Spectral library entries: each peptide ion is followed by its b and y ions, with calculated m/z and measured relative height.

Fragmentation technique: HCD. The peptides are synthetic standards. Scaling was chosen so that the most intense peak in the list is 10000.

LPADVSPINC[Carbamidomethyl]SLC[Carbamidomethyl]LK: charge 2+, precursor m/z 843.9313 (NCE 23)
[147.113,500] y1
[260.197,500] y2
[282.181,1000] b3
[397.208,2700] b4
[420.228,1100] y3
[496.277,4800] b5
[533.312,300] y4
[552.781,600] y9++
[583.309,3999] b6
[596.297,600] y10++
[620.344,500] y5
[680.361,200] b7
[703.344,100] y12++
[738.863,600] y13++
[780.374,700] y6
[787.389,10000] y14++
[793.445,700] b8
[894.417,1400] y7
[907.488,400] b9
[1007.501,300] y8
[1067.519,200] b10
[1104.554,9199] y9
[1191.586,8901] y10
[1267.635,400] b12
[1290.654,1801] y11
[1405.681,1400] y12
[1427.666,400] b13
[1476.719,2000] y13
[1540.750,400] b14
[1573.771,100] y14

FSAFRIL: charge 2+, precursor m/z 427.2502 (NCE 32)
[132.102,200] y1
[235.108,1000] b2
[245.186,100] y2
[306.145,200] b3
[401.287,700] y3
[548.355,2400] y4
[609.314,200] b5
[619.393,7700] y5
[706.425,10000] y6

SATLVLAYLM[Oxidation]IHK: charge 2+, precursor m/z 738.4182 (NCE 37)
[147.113,3523] y1
[159.076,3977] b2
[260.124,10000] b3
[284.172,7158] y2
[373.208,5454] b4
[397.256,2273] y3
[472.277,2273] b5
[544.291,3523] y4
[657.375,2046] y5
[820.439,3635] y6
[891.476,3977] y7
[1004.560,4546] y8
[1103.628,3408] y9
[1216.712,1591] y10

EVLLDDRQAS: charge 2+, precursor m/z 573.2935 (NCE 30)
[106.050,800] y1
[177.087,500] y2
[229.118,6001] b2
[342.202,2900] b3
[402.696,500] y7++
[455.286,200] b4
[459.238,600] y8++
[461.247,1000] y4
[485.254,200] b8++
[576.274,3501] y5
[691.301,10000] y6
[804.385,7300] y7
[841.441,100] b7
[917.469,6699] y8
[969.500,200] b8